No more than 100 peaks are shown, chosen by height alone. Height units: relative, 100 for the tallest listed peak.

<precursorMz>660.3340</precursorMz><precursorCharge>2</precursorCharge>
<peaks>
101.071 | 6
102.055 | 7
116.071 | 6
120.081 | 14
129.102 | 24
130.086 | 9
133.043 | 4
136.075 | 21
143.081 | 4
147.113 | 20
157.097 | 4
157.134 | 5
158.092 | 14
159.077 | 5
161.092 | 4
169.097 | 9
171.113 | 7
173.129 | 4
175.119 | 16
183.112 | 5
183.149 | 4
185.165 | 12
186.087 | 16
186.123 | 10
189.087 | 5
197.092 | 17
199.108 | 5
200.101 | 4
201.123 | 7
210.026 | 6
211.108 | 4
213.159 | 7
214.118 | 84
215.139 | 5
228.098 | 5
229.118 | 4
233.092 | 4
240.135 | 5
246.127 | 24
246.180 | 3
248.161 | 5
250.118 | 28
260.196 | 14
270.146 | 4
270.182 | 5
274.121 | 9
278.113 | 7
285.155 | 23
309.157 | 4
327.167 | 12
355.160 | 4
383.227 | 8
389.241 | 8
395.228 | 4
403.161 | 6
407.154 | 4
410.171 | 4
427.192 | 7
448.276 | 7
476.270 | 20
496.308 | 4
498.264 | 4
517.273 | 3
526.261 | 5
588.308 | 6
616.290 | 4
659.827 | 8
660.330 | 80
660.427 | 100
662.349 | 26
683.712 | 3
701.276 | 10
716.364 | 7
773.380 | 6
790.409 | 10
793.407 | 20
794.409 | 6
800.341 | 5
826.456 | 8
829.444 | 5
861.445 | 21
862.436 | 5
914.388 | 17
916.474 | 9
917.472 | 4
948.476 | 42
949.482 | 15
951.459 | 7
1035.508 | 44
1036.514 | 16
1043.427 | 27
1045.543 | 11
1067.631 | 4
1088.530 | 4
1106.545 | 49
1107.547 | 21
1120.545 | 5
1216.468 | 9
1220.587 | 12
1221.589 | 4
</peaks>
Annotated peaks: 147.113 [y1], 260.196 [y2], 389.241 [y3], 476.270 [y4], 662.349 [y5], 790.409 [y6], 861.445 [y7], 948.476 [y8], 1035.508 [y9], 1106.545 [y10], 1220.587 [y11], 214.118 [b2], 285.155 [b3], 129.102 [y1-18], 130.086 [y1-17], 773.380 [y6-17], 1088.530 [y10-18], 197.092 [b2-17], 355.160 [b4-17], 186.123 [a2], 660.330 [p^2], 158.092 [internal-NA-28], 159.077 [internal-AS], 186.087 [internal-NA], 200.101 [internal-AQ], 403.161 [internal-WSE], 101.071 [imm. Q], 102.055 [imm. E], 949.482 [y8+i], 1036.514 [y9+i], 1107.547 [y10+i], 1221.589 [y11+i]
Likeliest peptide: VNASSAQWSELK
Probability correct: 99%
Not ruled out: none
Mods: none
Formula: C57H90N16O20
Calculated mass: 1318.6517 Da
Error: +1.3 ppm
Explained intensity: 52%
Cleavages seen: 11 of 11

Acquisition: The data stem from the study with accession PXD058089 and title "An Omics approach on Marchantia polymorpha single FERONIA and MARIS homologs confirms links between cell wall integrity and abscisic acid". In terms of species, the sample is from Marchantia polymorpha. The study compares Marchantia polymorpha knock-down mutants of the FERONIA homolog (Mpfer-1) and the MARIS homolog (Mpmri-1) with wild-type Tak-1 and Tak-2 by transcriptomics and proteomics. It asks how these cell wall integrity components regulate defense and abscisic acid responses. Peptides were produced with trypsin as the protease. Spectra were recorded on Q Exactive Plus using HCD fragmentation.